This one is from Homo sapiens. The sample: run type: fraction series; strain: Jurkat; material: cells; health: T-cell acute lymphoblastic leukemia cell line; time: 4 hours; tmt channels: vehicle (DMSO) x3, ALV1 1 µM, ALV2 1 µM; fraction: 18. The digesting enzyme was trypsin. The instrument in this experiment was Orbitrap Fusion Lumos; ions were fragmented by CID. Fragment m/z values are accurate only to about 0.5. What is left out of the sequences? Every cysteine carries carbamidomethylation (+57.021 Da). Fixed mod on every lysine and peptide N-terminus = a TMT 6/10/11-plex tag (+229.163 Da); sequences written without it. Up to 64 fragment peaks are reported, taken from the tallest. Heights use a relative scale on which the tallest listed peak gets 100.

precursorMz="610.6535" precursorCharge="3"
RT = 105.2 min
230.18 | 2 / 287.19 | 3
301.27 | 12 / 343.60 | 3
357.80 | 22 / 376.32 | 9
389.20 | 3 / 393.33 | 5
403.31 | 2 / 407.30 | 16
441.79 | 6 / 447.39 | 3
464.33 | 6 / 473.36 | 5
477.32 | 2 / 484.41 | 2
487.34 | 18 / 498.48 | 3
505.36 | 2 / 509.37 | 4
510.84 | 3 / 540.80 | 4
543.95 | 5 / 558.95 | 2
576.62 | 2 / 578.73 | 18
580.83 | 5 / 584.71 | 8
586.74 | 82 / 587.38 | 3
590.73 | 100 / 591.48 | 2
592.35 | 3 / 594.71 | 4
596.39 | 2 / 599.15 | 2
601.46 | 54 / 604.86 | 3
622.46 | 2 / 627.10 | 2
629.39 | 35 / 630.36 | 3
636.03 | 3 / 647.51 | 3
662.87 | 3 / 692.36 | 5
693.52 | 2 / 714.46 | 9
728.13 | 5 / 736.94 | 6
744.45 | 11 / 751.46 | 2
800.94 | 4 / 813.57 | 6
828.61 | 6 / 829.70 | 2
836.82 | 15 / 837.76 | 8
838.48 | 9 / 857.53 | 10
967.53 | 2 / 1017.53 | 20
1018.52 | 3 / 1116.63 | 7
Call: AYHLVCLDPELDR [99%]
Modifications: only the fixed ones
Theoretical neutral mass: 1828.9345 Da
Mass error: +2.3 ppm
Backbone bonds with an ion: 9 of 12
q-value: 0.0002
Protein: Chromodomain-helicase-DNA-binding protein 3 (CHD3, Q12873)
Protein's organism: Homo sapiens
Measured neutral mass: 1828.939 Da
Order not fixed by the main ion series: H3-L4, P9-E10, L11-D12
Labelled peaks:
230.18 | 2 unknown / 287.19 | 3 unknown
301.27 | 12 b1 / 343.60 | 3 unknown
357.80 | 22 b4(2+) / 376.32 | 9 unknown
389.20 | 3 unknown / 393.33 | 5 unknown
403.31 | 2 y3 / 407.30 | 16 b5(2+)
441.79 | 6 unknown / 447.39 | 3 unknown
464.33 | 6 b2 / 473.36 | 5 unknown
477.32 | 2 unknown / 484.41 | 2 unknown
487.34 | 18 b6(2+) / 498.48 | 3 unknown
505.36 | 2 unknown / 509.37 | 4 y8(2+)
510.84 | 3 unknown / 540.80 | 4 unknown
543.95 | 5 b7(2+) / 558.95 | 2 y9(2+)
576.62 | 2 unknown / 578.73 | 18 unknown
580.83 | 5 unknown / 584.71 | 8 unknown
586.74 | 82 unknown / 587.38 | 3 unknown
590.73 | 100 unknown / 591.48 | 2 unknown
592.35 | 3 b8-18(2+) / 594.71 | 4 unknown
596.39 | 2 unknown / 599.15 | 2 unknown
601.46 | 54 b8(2+) or b3 / 604.86 | 3 unknown
622.46 | 2 unknown / 627.10 | 2 unknown
629.39 | 35 y5 / 630.36 | 3 y5 iso1
636.03 | 3 unknown / 647.51 | 3 unknown
662.87 | 3 unknown / 692.36 | 5 unknown
693.52 | 2 unknown / 714.46 | 9 b4 or b10(2+)
728.13 | 5 unknown / 736.94 | 6 unknown
744.45 | 11 y6 / 751.46 | 2 unknown
800.94 | 4 unknown / 813.57 | 6 b5
828.61 | 6 b12(2+) / 829.70 | 2 unknown
836.82 | 15 unknown / 837.76 | 8 unknown
838.48 | 9 unknown / 857.53 | 10 y7
967.53 | 2 unknown / 1017.53 | 20 y8
1018.52 | 3 y8 iso1 / 1116.63 | 7 y9